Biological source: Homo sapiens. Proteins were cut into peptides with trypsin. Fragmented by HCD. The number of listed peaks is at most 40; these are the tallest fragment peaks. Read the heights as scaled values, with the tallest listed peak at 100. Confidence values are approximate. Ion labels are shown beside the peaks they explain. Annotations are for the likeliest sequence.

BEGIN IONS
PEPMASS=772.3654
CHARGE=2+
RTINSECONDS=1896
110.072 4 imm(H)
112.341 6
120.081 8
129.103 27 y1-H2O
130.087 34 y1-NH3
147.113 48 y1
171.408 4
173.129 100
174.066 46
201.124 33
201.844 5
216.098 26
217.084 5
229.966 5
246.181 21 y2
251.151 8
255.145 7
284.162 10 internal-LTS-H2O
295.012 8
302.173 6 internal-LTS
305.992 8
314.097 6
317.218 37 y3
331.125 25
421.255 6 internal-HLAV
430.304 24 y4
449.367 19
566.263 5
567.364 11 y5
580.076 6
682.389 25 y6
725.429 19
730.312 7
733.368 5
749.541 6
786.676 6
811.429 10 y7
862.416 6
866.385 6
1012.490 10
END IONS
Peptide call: (carb)-SLTSDWEDHLAVK
Match confidence: highly likely
Runners-up: none
Mods: carbamylation on the N-terminus
Mass error: -9.8 ppm
Intensity explained: 40%
Bond coverage: 7 of 12
Measured neutral mass: 1542.716 Da
Residues whose order the peaks leave open: S1-W6